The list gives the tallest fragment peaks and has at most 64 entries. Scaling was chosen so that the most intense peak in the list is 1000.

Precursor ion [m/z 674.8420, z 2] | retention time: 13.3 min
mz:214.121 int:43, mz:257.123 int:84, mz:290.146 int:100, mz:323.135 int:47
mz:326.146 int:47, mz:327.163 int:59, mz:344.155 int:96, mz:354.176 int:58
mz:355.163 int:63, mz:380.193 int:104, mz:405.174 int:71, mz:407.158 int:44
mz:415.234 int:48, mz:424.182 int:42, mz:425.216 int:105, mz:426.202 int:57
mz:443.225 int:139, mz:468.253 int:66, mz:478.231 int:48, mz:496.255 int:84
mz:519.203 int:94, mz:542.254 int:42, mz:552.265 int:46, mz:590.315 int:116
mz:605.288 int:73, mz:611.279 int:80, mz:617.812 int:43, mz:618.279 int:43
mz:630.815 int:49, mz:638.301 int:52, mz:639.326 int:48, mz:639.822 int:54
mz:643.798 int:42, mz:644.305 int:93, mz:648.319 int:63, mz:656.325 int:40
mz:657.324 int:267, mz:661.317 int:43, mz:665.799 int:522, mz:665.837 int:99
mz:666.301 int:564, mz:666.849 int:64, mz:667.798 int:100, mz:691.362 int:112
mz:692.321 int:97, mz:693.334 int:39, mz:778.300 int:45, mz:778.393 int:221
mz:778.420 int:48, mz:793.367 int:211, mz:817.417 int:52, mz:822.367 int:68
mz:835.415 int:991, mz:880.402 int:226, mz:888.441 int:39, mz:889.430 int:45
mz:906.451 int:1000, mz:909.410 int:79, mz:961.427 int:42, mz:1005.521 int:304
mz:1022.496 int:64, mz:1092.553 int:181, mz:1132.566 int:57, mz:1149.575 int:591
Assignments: none
Rank 1: unknown

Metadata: Taxon: Adineta vaga. Sample conditions: material: whole animal soluble protein extract. The proteins were cleaved with trypsin. The measurements were made on timsTOF Pro.